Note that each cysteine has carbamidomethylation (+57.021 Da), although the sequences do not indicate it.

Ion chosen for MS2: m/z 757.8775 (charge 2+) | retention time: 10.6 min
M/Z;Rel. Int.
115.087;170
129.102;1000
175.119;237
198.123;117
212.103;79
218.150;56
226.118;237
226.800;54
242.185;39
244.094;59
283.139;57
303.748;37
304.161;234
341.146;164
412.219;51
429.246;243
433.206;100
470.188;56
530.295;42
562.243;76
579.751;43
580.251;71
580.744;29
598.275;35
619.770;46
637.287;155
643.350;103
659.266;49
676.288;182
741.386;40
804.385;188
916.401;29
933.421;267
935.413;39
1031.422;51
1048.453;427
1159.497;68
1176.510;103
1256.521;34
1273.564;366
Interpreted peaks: y8 = 1048.453, y10 = 1273.564, y7 = 933.421, y1 = 175.119, internal PQ = 226.118, y2 = 304.161, y6 = 804.385, y5 = 676.288, internal PQD = 341.146, y10^2+ = 637.287, internal PQ-CO = 198.123, y9 = 1176.510, y3 = 433.206, y4 = 562.243, y9-NH3^2+ = 580.251, internal QD = 244.094, internal PQDE = 470.188, y8-NH3 = 1031.422, y5-NH3 = 659.266, y9-H2O^2+ = 579.751, b2 = 242.185, y7-NH3 = 916.401
Likeliest peptide: LKPQDEKNEEER [98%]
Mods: none | Precursor mass error: +2.1 ppm | Intensity explained: 60% | Backbone bonds with an ion: 10 of 11 | Source protein: 26S proteasome regulatory subunit 4 (Rpt2, P48601) | Location: 84-95 | Organism: Drosophila melanogaster | Order taken from the database: L1-K2

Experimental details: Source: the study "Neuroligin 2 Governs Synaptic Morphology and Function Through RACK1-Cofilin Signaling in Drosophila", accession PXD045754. Organism(s): Drosophila melanogaster. Digestion enzyme: trypsin. The instrument was Q Exactive, and the fragmentation method was HCD.